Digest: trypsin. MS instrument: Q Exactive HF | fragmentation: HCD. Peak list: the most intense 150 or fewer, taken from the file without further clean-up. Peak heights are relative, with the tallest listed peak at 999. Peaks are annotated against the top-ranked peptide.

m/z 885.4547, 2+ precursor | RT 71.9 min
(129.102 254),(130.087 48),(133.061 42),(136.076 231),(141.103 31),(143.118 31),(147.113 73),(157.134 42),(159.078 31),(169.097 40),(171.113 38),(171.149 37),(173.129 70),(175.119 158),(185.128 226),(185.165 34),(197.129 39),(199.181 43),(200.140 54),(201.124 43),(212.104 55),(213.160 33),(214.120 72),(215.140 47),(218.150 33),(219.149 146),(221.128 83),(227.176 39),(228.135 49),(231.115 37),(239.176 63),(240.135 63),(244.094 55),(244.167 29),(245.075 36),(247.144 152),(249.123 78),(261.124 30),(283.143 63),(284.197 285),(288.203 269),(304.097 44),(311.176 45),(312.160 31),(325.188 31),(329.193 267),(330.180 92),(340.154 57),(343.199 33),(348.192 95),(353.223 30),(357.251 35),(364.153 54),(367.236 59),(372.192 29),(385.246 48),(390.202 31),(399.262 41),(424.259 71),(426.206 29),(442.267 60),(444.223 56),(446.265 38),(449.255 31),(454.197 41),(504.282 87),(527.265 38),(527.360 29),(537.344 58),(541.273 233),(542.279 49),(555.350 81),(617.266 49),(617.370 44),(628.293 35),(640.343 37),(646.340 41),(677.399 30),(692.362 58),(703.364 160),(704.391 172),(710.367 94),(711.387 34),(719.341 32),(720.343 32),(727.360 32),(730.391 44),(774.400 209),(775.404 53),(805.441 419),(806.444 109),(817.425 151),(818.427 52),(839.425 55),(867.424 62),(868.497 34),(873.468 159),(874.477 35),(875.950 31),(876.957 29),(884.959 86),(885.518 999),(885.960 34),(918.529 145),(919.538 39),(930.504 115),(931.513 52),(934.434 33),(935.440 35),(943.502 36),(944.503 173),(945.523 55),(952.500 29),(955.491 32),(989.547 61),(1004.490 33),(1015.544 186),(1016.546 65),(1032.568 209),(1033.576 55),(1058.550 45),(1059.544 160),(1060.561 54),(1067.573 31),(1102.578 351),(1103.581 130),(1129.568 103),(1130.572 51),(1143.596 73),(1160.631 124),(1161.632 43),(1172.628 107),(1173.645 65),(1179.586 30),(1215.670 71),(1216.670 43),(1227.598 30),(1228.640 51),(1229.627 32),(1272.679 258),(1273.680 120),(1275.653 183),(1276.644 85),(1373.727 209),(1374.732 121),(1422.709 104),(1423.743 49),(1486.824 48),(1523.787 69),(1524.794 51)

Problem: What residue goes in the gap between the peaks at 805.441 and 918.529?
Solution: Subtraction gives 113.088, which matches the residue mass of leucine or isoleucine (L/I) (113.084).

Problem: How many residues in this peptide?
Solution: The peptide is 15 residues long.

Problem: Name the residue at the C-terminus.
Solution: Arginine, R.

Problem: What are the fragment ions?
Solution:
175.119,y1
288.203,y2
504.282,y4
617.370,y5
704.391,y6
805.441,y7
918.529,y8
1032.568,y9
1160.631,y10
1275.653,y11
1422.709,y12
1523.787,y13
247.144,b2
348.192,b3
1015.544,y9-NH3
1143.596,y10-NH3
330.180,b3-H2O
219.149,a2
364.153,int. TFD
806.444,y7 M+1
919.538,y8 M+1
1016.546,y9-NH3 M+1
1033.576,y9 M+1
1161.632,y10 M+1
1524.794,y13 M+1

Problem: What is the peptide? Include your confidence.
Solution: VFTFDQNITSITDLR
Reliability: almost certain

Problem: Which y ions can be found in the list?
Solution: y1, y2, y4, y5, y6, y7, y8, y9, y10, y11, y12 and y13.